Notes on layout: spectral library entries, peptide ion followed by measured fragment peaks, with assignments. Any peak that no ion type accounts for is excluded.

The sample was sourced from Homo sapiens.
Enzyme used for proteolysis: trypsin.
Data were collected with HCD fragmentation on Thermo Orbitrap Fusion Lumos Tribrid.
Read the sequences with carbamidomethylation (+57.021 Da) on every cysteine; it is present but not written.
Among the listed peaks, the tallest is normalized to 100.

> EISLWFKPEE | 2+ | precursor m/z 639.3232
-----
m/z 102.055, Int. 7 = a1;
m/z 120.080, Int. 9 = immonium F;
m/z 148.060, Int. 8 = y1;
m/z 159.091, Int. 47 = immonium W;
m/z 173.128, Int. 30 = int IS-CO;
m/z 199.107, Int. 10 = int PE-CO;
m/z 201.123, Int. 11 = int IS;
m/z 215.139, Int. 100 = a2;
m/z 225.123, Int. 13 = b2-H2O;
m/z 227.102, Int. 23 = int PE;
m/z 243.133, Int. 17 = b2;
m/z 259.093, Int. 9 = y2-H2O;
m/z 276.170, Int. 28 = int FK;
m/z 300.171, Int. 11 = int LW;
m/z 306.160, Int. 23 = int WF-CO;
m/z 312.155, Int. 31 = b3-H2O;
m/z 330.166, Int. 10 = b3;
m/z 334.154, Int. 14 = int WF;
m/z 374.156, Int. 75 = y3;
m/z 387.203, Int. 24 = int SLW;
m/z 409.689, Int. 8 = y6-NH3++;
m/z 425.241, Int. 6 = b4-H2O;
m/z 462.250, Int. 9 = int WFK;
m/z 502.251, Int. 37 = y4;
m/z 534.272, Int. 7 = int SLWF;
m/z 611.325, Int. 9 = b5-H2O;
m/z 649.319, Int. 15 = y5;
m/z 835.399, Int. 11 = y6
-----
Conf.: 99%

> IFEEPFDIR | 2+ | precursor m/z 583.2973
-----
m/z 84.044, Int. 5 = immonium E-H2O;
m/z 86.096, Int. 56 = immonium L/I;
m/z 120.080, Int. 64 = immonium F;
m/z 175.119, Int. 20 = y1;
m/z 233.164, Int. 56 = a2;
m/z 249.122, Int. 7 = int FE-CO;
m/z 261.159, Int. 23 = b2;
m/z 277.119, Int. 13 = int FE;
m/z 288.202, Int. 100 = y2;
m/z 360.153, Int. 12 = int PFD;
m/z 390.203, Int. 6 = b3;
m/z 647.351, Int. 56 = y5;
m/z 776.392, Int. 19 = y6;
m/z 905.438, Int. 29 = y7
-----
Conf.: 99%